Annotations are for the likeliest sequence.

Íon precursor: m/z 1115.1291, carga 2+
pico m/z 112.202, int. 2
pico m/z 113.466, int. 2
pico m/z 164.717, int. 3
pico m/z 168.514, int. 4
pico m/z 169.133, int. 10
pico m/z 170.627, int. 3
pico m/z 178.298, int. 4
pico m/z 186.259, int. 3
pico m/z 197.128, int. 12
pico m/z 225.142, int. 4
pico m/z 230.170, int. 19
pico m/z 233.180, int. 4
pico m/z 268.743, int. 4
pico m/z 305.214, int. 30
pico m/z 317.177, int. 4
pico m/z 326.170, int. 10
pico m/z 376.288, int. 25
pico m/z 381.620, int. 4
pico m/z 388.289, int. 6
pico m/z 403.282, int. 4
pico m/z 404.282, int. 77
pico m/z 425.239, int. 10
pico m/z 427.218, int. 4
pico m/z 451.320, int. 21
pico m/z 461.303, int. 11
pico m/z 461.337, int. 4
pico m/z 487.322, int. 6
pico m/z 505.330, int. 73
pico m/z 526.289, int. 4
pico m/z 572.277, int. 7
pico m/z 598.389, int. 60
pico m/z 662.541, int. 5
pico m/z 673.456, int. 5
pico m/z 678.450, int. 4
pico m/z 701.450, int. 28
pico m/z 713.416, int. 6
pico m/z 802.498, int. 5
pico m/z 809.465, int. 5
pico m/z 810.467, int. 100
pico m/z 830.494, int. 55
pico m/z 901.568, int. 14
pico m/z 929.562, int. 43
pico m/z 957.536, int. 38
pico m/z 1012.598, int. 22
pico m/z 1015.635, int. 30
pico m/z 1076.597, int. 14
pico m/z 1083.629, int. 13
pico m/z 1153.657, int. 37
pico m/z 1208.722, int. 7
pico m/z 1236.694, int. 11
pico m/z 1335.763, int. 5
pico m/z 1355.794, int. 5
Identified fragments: 451.32 y1 +K(tmtpro), 598.39 y2 +F, 713.42 y3 +D, 810.47 y4 +P, 957.54 y5 +F, 1153.66 y7 +PV, 404.28 b1 +(tmtpro)-V, 505.33 b2 +T, 701.45 b4 +PV, 830.49 b5 +E, 929.56 b6 +V, 1076.60 b7 +M(ox), 1236.69 y8-CH4SO, 1335.76 y9-CH4SO, 487.32 b2-H2O, 1012.60 b7-CH4SO, 1208.72 b9-CH4SO, 1355.79 b10-CH4SO, 376.29 a1, 673.46 a4, 802.50 a5, 901.57 a6, 169.13 int PV-CO, 197.13 int PV, 326.17 int PVE, 425.24 int PVEV, 427.22 int TPVE, 572.28 int PVEVM(ox), 305.21 cleaved tag
Call: (tmtpro)-VTPVEVM(ox)PVFPDFK(tmtpro) (0.99)
Formula: C93[13C]14H167N17[15N]4O27S
Calculated monoisotopic mass: 2228.2412 Da
Mass error: +1.1 ppm
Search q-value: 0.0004
Protein match: RNA polymerase II-associated factor 1 homolog (Paf1, Q8K2T8)
Location: 199-212
Observed mass: 2228.244 Da
Stretches of unproven order: P3-V4, P8-V9

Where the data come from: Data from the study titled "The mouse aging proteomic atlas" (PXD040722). Taxonomy: Mus musculus. The sample: strain: C57BL/6J; genotype: wild type; mixed in run: ages 6, 15, 24 and 30 months. The proteins underwent trypsin digestion. Which instrument? Orbitrap Fusion Lumos.